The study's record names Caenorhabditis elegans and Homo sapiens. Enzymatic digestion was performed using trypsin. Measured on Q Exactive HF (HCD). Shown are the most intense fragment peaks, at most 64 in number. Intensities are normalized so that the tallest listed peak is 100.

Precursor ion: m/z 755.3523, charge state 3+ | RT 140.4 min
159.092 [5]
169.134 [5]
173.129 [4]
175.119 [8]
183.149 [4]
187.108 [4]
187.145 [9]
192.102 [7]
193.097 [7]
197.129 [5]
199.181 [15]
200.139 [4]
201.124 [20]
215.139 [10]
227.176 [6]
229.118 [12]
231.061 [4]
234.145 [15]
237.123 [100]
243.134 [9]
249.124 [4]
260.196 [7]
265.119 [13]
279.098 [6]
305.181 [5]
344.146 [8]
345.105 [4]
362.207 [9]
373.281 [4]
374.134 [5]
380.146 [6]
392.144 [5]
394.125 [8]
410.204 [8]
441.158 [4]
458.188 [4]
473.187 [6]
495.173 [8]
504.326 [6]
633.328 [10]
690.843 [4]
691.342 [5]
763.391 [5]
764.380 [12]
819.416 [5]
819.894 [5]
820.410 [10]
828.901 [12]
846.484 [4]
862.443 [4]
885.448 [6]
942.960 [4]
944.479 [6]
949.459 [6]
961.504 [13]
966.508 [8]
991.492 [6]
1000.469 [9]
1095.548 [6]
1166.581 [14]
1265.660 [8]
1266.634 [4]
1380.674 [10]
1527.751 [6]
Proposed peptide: TYDDIEFDVAEFRDSVGASK, 99%
PTMs: none | Calculated mass: 2263.0281 Da | Precursor mass error: +3.1 ppm | Intensity explained: 67% | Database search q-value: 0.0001 | Protein: Peptidase M20 dimerisation domain-containing protein (pes-9, O18000) | Residues: 276-295 | Order not shown by the fragments: T1-Y2, F12-V16, S19-K20
Marked peaks:
237.123,a2
201.124,internal-DI-CO
234.145,y2
1166.581,y11
265.119,b2
229.118,internal-DI
828.901,y15++
764.380,y14++
633.328,y12++
215.139,internal-IE-CO
1380.674,y13
362.207,y4
243.134,internal-IE
1000.469,y18++
495.173,b4
394.125,internal-YDD
1265.660,y12
966.508,y9
344.146,internal-DDI
1527.751,y14
1095.548,y10
885.448,y16++
473.187,internal-DDIE
279.098,internal-YD
380.146,b3
374.134,internal-EFD-H2O
819.894,y15-H2O++
305.181,y3
392.144,internal-EFD
691.342,y13++ M+1
231.061,internal-DD
187.108,internal-SV
690.843,y13++
942.960,y17++